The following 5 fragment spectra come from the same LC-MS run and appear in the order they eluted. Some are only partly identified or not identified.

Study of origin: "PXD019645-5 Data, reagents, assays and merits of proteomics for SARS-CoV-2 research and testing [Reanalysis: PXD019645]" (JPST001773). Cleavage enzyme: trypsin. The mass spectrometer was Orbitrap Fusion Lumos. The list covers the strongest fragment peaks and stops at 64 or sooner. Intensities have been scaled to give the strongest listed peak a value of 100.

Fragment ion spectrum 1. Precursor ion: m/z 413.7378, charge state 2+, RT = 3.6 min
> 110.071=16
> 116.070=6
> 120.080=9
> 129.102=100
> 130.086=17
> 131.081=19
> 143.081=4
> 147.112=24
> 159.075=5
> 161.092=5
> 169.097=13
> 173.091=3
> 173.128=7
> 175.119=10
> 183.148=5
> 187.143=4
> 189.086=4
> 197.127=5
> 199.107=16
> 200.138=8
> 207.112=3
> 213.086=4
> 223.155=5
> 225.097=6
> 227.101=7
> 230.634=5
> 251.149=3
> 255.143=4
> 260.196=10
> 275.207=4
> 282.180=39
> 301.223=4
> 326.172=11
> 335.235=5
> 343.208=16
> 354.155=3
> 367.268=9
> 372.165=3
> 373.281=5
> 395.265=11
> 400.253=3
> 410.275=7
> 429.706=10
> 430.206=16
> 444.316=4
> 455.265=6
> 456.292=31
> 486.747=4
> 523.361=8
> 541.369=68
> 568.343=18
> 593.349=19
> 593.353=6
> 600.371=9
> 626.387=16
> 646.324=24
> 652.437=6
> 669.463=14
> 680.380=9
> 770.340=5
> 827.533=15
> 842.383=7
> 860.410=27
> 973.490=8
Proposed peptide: unknown

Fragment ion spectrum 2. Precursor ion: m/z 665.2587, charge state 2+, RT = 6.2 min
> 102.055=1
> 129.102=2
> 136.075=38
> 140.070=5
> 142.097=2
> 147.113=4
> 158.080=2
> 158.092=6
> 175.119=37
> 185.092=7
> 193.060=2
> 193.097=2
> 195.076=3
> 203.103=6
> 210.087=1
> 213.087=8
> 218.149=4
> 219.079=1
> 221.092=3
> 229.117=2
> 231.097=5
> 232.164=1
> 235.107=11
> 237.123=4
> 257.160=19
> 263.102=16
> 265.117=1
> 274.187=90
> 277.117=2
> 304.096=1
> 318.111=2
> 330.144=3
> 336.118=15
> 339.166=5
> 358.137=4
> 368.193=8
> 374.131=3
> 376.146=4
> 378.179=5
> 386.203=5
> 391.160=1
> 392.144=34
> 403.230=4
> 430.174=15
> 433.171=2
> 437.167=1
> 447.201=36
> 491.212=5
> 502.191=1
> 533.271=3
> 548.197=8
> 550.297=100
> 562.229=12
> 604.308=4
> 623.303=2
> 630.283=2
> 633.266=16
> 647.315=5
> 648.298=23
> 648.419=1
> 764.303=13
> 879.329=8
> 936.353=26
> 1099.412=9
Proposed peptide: none found

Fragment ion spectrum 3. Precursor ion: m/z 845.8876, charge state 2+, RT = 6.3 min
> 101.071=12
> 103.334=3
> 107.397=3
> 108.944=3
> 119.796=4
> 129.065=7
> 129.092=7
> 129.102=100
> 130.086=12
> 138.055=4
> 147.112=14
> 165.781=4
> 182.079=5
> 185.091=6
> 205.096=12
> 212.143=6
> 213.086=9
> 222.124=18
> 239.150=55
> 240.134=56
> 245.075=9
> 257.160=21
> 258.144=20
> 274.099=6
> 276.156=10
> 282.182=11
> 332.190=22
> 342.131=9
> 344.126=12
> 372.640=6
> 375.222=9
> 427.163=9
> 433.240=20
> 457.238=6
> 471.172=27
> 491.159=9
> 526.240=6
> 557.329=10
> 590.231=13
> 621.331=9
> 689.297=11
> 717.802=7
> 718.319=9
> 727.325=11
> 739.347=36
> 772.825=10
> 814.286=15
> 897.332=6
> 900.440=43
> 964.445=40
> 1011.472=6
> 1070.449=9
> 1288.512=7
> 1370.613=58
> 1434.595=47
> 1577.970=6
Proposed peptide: KQPDEEPMDM[+15.9949]VVEK
Estimated probability: 0.90
Calculated monoisotopic mass: 1689.7590 Da
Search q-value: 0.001
What each peak is: y1 147.112 | y2 276.156 | y3 375.222 | y5 621.331 | y8 964.445 | y12 1434.595 | y12^2 717.802 | b2 257.160 | b6 727.325 | b9 1070.449 | b13^2 772.825 | y1-H2O 129.102 | y1-NH3 130.086 | y2-H2O 258.144 | y5-CH4SO 557.329 | y8-CH4SO 900.440 | y12-CH4SO 1370.613 | b2-H2O 239.150 | b2-NH3 240.134 | internal PMD 344.126 | internal PDEE 471.172 | internal PMDM[+15.9949] 491.159 | internal PMDM[+15.9949]V 590.231 | internal PMDM[+15.9949]VV 689.297 | imm(Q) 101.071

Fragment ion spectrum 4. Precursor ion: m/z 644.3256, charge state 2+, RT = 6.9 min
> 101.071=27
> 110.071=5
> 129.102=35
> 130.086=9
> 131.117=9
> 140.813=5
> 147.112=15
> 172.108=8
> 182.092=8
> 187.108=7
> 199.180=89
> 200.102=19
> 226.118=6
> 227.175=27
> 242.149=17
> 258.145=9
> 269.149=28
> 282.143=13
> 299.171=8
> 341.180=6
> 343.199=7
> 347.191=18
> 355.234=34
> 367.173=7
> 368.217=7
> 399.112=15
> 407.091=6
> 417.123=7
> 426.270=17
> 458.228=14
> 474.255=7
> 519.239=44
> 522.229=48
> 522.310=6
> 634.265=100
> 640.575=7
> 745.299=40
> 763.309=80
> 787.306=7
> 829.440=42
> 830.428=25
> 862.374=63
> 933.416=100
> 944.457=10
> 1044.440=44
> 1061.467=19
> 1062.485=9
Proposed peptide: unknown

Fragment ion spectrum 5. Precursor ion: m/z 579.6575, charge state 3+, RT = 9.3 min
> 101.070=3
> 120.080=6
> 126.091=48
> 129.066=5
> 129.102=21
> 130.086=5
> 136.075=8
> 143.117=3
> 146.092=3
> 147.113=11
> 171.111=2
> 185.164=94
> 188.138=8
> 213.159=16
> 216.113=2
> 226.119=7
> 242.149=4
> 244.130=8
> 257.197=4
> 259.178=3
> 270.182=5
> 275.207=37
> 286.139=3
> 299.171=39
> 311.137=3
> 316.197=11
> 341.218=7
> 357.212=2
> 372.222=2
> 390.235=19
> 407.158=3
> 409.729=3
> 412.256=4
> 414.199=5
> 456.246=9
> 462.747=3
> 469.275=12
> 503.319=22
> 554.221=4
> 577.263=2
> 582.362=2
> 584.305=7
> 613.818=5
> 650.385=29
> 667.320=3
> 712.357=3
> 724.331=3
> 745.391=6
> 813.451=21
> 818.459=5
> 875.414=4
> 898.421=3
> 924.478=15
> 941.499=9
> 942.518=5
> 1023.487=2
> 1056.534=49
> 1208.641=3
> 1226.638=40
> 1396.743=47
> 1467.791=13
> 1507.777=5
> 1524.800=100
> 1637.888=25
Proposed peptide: unidentified